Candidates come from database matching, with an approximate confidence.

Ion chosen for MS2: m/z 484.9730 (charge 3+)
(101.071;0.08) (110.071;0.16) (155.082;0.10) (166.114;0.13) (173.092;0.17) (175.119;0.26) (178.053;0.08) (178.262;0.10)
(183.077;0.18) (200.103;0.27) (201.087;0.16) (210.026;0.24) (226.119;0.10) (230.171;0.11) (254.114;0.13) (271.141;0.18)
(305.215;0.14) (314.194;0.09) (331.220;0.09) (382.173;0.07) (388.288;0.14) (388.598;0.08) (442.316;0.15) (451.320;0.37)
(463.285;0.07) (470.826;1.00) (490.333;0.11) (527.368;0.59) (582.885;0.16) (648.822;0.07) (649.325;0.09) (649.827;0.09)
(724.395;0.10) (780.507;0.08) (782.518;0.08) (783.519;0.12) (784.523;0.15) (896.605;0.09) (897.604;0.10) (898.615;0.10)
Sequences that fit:
  EAAQLGK(+304.21)K(+304.21) [99%]
Modified residues: a TMTpro tag on K7 and a TMTpro tag on K8 | Molecular formula: C52[13C]14H115N13[15N]4O18 | Calculated monoisotopic mass: 1451.8957 Da | Mass error: +1.0 ppm | Cleavages seen: 5 of 7 | Protein: Thioredoxin reductase 2, mitochondrial (Txnrd2, Q9JLT4) | Location: 57-64 | Species: Mus musculus | Order not fixed by the main ion series: E1-A2, A3-Q4
Ions assigned:
(101.071;0.08)(imm Q) (110.071;0.16)(?) (155.082;0.10)(?) (166.114;0.13)(?) (173.092;0.17)(a2) (175.119;0.26)(?) (178.053;0.08)(?) (178.262;0.10)(?)
(183.077;0.18)(b2-H2O) (200.103;0.27)(internal-AQ) (201.087;0.16)(b2) (210.026;0.24)(?) (226.119;0.10)(?) (230.171;0.11)(?) (254.114;0.13)(b3-H2O) (271.141;0.18)(internal-AAQ)
(305.215;0.14)(intact tag) (314.194;0.09)(?) (331.220;0.09)(?) (382.173;0.07)(b4-H2O) (388.288;0.14)(?) (388.598;0.08)(?) (442.316;0.15)(y2^2+) (451.320;0.37)(y1)
(463.285;0.07)(?) (470.826;1.00)(y3^2+) (490.333;0.11)(internal-GK(+304.21)) (527.368;0.59)(y4^2+) (582.885;0.16)(y5-NH3^2+) (648.822;0.07)(?) (649.325;0.09)(?) (649.827;0.09)(?)
(724.395;0.10)(?) (780.507;0.08)(?) (782.518;0.08)(?) (783.519;0.12)(?) (784.523;0.15)(?) (896.605;0.09)(?) (897.604;0.10)(?) (898.615;0.10)(?)

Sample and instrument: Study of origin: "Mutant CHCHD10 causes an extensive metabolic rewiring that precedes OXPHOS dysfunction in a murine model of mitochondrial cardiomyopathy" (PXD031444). In terms of species, the sample is from Mus musculus. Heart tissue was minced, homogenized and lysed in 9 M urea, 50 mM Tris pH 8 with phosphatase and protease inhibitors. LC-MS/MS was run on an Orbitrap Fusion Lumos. Recorded for this sample: material: heart. Digestion protease: trypsin. For these measurements the instrument was Orbitrap Fusion Lumos and fragmentation was done by HCD.